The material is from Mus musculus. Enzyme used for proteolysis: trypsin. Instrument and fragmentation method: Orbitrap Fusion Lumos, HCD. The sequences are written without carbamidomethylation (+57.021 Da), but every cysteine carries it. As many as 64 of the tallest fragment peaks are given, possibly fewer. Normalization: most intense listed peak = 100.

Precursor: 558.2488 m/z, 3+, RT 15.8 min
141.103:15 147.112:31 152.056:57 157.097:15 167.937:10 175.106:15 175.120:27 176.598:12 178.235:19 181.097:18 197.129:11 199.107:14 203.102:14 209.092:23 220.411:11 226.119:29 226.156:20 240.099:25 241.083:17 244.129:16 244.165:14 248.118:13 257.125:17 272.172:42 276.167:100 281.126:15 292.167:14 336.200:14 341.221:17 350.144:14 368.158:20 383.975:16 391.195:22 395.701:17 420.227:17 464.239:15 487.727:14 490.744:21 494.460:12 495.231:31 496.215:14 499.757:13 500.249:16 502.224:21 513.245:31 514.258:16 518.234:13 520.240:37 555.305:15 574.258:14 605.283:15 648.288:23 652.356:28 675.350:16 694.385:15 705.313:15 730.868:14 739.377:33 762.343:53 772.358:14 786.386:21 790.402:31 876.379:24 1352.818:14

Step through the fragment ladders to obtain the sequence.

Precursor neutral mass is 1671.725 Da (m/z 558.2488, charge state 3+).

y-ion ladder, read starting at the C-terminus, from H2O plus a proton (19.018):
y1 175.120: +156.102 = R
y2 276.167: +101.047 = T
y3 391.195: +115.028 = D
y4 520.240: +129.045 = E
y5 648.288: +128.048 = Q
y6 705.313: +57.025 = G
y7 762.343: +57.030 = G
y8 876.379: +114.036 = N
From the final y ion to the full peptide (MH+): 796.35 = an unread stretch

For the b series, read from the N-terminus and start from a proton (1.007):
b2 292.167: +291.160 = a mass that would fit K + Y
b3 420.227: +128.060 = Q

From b 420.227, y 876.379 and the neutral mass: 377.13 = an unread stretch

These steps get as far as [gap 291.160]Q[gap 377.13]NGGQEDTR, leaving the gaps open.

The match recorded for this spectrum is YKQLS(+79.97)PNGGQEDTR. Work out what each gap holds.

291.160: YK, 291.158 by calculation
377.13: LS(+79.97)P, 377.135 by calculation
Peptide mass: 1671.725 Da (calculated).

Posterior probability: 99%
Peak annotations:
175.12: y1
276.17: y2
292.17: b2
391.20: y3
420.23: b3
464.24: b9-H3PO4++
502.22: y4-H2O
520.24: y4
648.29: y5
705.31: y6
762.34: y7
876.38: y8